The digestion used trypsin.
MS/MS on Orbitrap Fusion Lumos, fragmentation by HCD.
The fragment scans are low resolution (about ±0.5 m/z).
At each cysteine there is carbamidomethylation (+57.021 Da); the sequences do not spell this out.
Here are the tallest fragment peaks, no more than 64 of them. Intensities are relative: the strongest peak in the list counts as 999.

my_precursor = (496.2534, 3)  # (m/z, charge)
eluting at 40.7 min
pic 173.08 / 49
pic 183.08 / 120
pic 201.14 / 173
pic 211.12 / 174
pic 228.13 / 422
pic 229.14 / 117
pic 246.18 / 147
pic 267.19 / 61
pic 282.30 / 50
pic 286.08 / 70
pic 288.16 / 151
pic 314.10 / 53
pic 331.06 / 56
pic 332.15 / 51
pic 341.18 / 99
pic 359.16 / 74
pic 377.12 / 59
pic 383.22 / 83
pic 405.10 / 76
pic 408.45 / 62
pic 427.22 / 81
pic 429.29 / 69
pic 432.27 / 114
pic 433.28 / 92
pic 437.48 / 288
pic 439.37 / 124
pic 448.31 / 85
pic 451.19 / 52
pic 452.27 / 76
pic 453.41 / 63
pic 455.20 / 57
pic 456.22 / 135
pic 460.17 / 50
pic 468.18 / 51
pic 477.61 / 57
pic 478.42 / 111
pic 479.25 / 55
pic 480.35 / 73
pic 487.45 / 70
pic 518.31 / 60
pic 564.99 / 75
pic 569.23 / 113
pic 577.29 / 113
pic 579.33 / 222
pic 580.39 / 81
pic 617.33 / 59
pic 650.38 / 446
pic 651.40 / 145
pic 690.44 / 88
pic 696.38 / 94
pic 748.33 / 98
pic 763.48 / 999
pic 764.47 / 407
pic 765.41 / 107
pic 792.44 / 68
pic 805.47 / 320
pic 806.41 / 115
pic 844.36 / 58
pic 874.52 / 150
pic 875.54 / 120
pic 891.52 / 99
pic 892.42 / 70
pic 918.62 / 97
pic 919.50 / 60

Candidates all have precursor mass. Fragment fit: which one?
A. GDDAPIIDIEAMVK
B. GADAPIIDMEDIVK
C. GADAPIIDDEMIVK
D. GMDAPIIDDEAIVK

The answer is GDDAPIIDIEAMVK, option A.

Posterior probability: 99%
Peak assignments: 173.08 (b2) | 228.13 (y2-H2O) | 246.18 (y2) | 288.16 (b3) | 341.18 (b4-H2O) | 359.16 (b4) | 448.31 (y4) | 456.22 (b5) | 564.99 (y10^2) | 569.23 (b6) | 577.29 (y5) | 690.44 (y6) | 805.47 (y7) | 806.41 (y7 13C) | 918.62 (y8) | 919.50 (y8 13C)